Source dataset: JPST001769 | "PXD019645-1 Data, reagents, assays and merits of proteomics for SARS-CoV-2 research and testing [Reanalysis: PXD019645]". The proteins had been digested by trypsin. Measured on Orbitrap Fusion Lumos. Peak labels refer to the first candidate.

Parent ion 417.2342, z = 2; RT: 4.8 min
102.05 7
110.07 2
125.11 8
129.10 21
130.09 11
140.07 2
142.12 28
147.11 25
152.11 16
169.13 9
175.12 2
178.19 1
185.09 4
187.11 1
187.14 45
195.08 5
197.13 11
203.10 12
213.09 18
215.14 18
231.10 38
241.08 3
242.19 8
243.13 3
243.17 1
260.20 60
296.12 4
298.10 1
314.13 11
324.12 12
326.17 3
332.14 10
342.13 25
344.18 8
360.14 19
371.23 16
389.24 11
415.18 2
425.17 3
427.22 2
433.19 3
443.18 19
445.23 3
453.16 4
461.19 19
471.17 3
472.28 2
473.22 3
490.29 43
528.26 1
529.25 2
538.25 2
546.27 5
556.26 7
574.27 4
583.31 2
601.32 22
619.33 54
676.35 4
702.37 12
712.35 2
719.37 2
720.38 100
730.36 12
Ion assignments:
- 147.11: y1 +K
- 260.20: y2 +L
- 389.24: y3 +E
- 490.29: y4 +T
- 619.33: y5 +E
- 720.38: y6 +T
- 215.14: b2 +LT
- 344.18: b3 +E
- 445.23: b4 +T
- 574.27: b5 +E
- 129.10: y1-18
- 130.09: y1-17
- 242.19: y2-18
- 371.23: y3-18
- 472.28: y4-18
- 601.32: y5-18
- 702.37: y6-18
- 197.13: b2-18
- 326.17: b3-18
- 427.22: b4-18
- 556.26: b5-18
- 187.14: a2
- 546.27: a5
- 203.10: internal-TE-28
- 213.09: internal-TE-18
- 231.10: internal-TE
- 243.13: internal-EL
- 314.13: internal-TET-18
- 332.14: internal-TET
- 342.13: internal-ETE-18
- 360.14: internal-ETE
- 461.19: internal-TETE
- 473.22: internal-ETEL
- 102.05: imm E
Peptide call: LTETELK [high, 99%]
Modifications: none; Theoretical neutral mass: 832.4542 Da; Bond coverage: 6 of 6; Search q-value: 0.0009; Measured neutral mass: 832.454 Da